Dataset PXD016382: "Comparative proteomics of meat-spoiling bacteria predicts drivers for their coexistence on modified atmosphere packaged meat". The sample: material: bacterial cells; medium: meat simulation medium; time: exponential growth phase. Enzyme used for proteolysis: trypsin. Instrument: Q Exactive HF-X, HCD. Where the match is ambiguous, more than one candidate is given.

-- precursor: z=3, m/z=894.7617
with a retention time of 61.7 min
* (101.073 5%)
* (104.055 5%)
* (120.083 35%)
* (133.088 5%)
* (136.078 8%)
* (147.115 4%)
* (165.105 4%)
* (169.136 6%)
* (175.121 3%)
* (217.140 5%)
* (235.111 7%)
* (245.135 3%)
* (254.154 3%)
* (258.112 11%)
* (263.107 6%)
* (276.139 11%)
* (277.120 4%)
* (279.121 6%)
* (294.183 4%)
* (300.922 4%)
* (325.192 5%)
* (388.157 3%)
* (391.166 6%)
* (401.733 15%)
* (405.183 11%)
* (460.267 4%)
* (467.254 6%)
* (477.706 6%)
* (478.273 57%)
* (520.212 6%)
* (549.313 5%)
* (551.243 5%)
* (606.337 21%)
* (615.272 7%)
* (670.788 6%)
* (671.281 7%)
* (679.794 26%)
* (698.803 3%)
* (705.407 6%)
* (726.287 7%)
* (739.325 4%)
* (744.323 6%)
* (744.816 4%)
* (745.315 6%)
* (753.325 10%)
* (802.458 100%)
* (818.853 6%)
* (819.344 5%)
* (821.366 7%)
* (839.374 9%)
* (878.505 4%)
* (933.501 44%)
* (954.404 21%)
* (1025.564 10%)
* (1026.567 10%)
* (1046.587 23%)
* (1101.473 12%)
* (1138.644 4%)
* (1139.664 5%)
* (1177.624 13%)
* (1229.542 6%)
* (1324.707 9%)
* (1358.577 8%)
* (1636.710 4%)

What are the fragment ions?
101.07 is immonium Q, 104.06 is immonium M, 120.08 is immonium F, 147.12 is y1, 217.14 is internal MI-CO, 235.11 is internal SF, 245.14 is internal MI, 254.15 is internal PVG, 258.11 is internal QE, 263.11 is b6^2, 276.14 is internal FQ, 277.12 is internal EF, 279.12 is internal FM, 294.18 is y2, 325.19 is internal PVGA, 391.17 is internal DFQ, 401.73 is y8^2, 405.18 is internal FQE, 460.27 is y4-H2O, 467.25 is y9^2, 477.71 is b10^2, 478.27 is y4, 520.21 is internal DFQE, 549.31 is y5, 551.24 is b11^2, 606.34 is y6, 615.27 is b12^2, 670.79 is b13-H2O^2, 671.28 is b13-NH3^2, 679.79 is b13^2, 705.41 is y7, 726.29 is b8, 744.32 is b14-H2O^2, 744.82 is b14-NH3^2, 745.32 is b14-NH3^2 isotope, 753.33 is b14^2, 802.46 is y8, 818.85 is b15^2, 821.37 is b9-H2O, 839.37 is b9, 933.50 is y9, 954.40 is b10, 1046.59 is y10, 1101.47 is b11, 1177.62 is y11, 1229.54 is b12, 1324.71 is y12, 1358.58 is b13, 1636.71 is b15

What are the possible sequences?
GGSHADNSIDFQEFMIMPVGAPSFK (confidence 99%)

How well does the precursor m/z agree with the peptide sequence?
The m/z calculates to 894.7491, so the error is +14.1 ppm.

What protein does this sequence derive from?
Enolase (eno, A0A1D2K5L8, Brochothrix thermosphacta), residues 152 to 176.